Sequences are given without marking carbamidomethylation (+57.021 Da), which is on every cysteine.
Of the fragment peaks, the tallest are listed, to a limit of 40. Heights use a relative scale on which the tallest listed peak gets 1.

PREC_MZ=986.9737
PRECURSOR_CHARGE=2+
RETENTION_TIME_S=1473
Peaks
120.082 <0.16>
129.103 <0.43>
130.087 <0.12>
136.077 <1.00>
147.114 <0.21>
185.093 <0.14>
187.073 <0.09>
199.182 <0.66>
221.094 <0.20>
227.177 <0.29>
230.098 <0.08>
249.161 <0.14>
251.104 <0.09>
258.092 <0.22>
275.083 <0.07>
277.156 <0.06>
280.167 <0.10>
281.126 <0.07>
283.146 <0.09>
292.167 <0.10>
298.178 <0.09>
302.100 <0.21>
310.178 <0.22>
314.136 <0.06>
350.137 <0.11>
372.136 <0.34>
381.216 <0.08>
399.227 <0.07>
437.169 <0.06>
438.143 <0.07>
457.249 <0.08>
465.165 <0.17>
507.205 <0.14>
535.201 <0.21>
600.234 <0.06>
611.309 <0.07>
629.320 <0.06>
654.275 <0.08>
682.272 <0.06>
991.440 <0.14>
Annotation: 136.08 (imm Y), 199.18 (a2), 129.10 (y1-H2O), 372.14 (internal PCN), 227.18 (b2), 310.18 (y2), 258.09 (internal PC), 147.11 (y1), 535.20 (internal PCNY), 302.10 (internal GED), 221.09 (internal YG), 465.17 (internal YGED), 120.08 (imm F), 991.44 (y7), 249.16 (internal LY-CO), 130.09 (y1-NH3), 350.14 (internal YGE), 292.17 (y2-H2O), 187.07 (internal GE), 230.10 (internal PC-CO), 457.25 (y3), 275.08 (internal CN), 277.16 (internal LY), 682.27 (internal PCNYF)
Top hit: ILYGEDYKPCNYFYK, probability 90%
Molecular formula: C94H129N19O26S
Calculated mass: 1971.9077 Da
Mass error: +12.7 ppm
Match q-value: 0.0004
Protein match: Cytochrome c oxidase subunit 6B (CSKR_105146, A0A3R7CUP2)
Position in protein: 58-72
Observed mass: 1971.933 Da
Residues whose order the peaks leave open: Y3-K8, P9-Y12

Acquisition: The study covers Rattus norvegicus and Clonorchis sinensis. Digestion: trypsin. Run on LTQ Orbitrap Elite.